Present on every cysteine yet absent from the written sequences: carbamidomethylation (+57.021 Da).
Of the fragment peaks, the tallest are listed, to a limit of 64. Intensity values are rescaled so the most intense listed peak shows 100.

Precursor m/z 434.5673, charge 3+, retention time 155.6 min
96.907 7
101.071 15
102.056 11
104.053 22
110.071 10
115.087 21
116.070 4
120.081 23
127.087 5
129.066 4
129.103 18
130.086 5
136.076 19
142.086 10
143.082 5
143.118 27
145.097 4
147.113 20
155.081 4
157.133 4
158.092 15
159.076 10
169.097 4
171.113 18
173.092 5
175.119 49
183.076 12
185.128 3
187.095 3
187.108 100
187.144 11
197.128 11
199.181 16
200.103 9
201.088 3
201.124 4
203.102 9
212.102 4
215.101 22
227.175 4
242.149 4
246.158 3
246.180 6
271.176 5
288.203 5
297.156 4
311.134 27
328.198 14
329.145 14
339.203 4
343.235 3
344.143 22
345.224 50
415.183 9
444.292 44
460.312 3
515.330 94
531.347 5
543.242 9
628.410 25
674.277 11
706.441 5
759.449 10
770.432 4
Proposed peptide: DVEAQMLAVGIR (prob. 0.99)
Theoretical neutral mass: 1300.6809 Da
Intensity explained: 70%
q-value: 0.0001
Order taken from the database: D1-V2
Ions assigned: 101.071 immonium Q, 102.056 immonium E, 104.053 immonium M, 143.118 internal-AV-CO, 157.133 internal-LA-CO, 158.092 y1-NH3+, 171.113 internal-AV, 173.092 internal-EA-CO, 175.119 y1+, 183.076 internal-EA-H2O, 185.128 internal-LA, 187.108 a2+, 200.103 internal-AQ, 201.088 internal-EA, 215.101 b2+, 271.176 y2-NH3+, 288.203 y2+, 311.134 internal-EAQ-H2O, 328.198 y3-NH3+, 329.145 internal-EAQ, 344.143 b3+, 345.224 y3+, 415.183 b4+, 444.292 y4+, 515.330 y5+, 543.242 b5+, 628.410 y6+, 674.277 b6+, 759.449 y7+

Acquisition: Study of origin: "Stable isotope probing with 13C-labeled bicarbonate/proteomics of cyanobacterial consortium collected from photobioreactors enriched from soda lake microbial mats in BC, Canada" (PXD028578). The sample: organism: cyanobacterial consortium (Candidatus Phormidium alkaliphilum with heterotrophic bacteria); material: cell pellet; treatment: 13C-bicarbonate (2% 13C); setting: stirred photobioreactor, 16:8 h light:dark. Proteins were digested with trypsin. The instrument was Q Exactive, and the fragmentation method was HCD.